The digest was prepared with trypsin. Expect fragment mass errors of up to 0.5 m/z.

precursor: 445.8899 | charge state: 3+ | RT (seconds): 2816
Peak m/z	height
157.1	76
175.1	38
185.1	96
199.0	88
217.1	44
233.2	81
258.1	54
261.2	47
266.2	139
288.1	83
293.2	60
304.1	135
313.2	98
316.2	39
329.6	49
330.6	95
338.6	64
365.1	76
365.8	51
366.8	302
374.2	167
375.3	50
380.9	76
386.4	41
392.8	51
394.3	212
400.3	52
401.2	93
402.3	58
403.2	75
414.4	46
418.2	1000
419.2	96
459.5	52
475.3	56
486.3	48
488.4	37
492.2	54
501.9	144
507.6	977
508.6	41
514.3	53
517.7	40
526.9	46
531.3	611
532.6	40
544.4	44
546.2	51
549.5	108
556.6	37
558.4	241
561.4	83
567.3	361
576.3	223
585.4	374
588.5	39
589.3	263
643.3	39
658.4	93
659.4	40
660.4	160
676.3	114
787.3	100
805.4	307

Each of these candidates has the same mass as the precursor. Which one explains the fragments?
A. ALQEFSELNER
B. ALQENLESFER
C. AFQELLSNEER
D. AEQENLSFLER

The answer is A. For the b and y ions, the match counts are 14 for A, 6 for B, 5 for C and 3 for D.

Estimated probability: 99%
What each peak is: {"y1": 175.1, "b2": 185.1, "y4(2+)": 266.2, "y2": 304.1, "b3": 313.2, "y5(2+)": 330.6, "y6(2+)": 374.2, "b7-H2O(2+)": 394.3, "y3-NH3": 401.2, "b7(2+)": 403.2, "y3": 418.2, "y3 iso1": 419.2, "b9-H2O(2+)": 507.6, "y4-NH3": 514.3, "y4": 531.3, "y9-H2O(2+)": 567.3, "y9(2+)": 576.3, "b5": 589.3, "y5": 660.4, "b6": 676.3, "b7-H2O": 787.3, "b7": 805.4}